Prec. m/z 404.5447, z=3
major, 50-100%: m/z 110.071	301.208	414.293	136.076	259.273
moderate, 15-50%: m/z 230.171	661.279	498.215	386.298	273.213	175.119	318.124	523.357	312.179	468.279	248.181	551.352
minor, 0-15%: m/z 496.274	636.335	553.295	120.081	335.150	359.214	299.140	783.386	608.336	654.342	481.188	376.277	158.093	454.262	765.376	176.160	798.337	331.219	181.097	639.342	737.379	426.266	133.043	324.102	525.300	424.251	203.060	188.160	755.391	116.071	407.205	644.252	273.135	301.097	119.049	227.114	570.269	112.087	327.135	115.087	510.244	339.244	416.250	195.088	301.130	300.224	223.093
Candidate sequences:
- [TMT6plex]-ALHYYC[Carbamidomethyl]R (secure)
Theoretical neutral mass: 1210.6120 Da
Share of listed intensity explained: 68%
Bonds covered: 6 of 6
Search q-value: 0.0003
From protein: Anti-sigma-F factor Fin (fin, P37553)
Species: Bacillus subtilis
Residues whose order the peaks leave open: none
Marked peaks: 110.07 [H immonium]; 112.09 [R-NH3 immonium]; 133.04 [C(cam) immonium]; 136.08 [Y immonium]; 158.09 [y1-NH3]; 175.12 [y1]; 230.17 [cleaved tag]; 273.14 [int HY-CO]; 273.21 [a1]; 299.14 [int YY-CO]; 301.13 [int HY]; 301.21 [b1]; 318.12 [y2-NH3]; 324.10 [int YC[Carbamidomethyl]]; 327.14 [int YY]; 335.15 [y2]; 386.30 [a2]; 414.29 [b2]; 481.19 [y3-NH3]; 498.22 [y3]; 523.36 [a3]; 551.35 [b3]; 644.25 [y4-NH3]; 661.28 [y4]; 798.34 [y5]

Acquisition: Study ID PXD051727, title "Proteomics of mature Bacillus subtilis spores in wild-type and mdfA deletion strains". Source species: Bacillus subtilis PY79. Sample details: strain: PY79; material: mature spores; extract: high pH reversed-phase peptide fraction; fraction: 4. The proteins were cleaved with trypsin. The spectra were recorded on Orbitrap Fusion.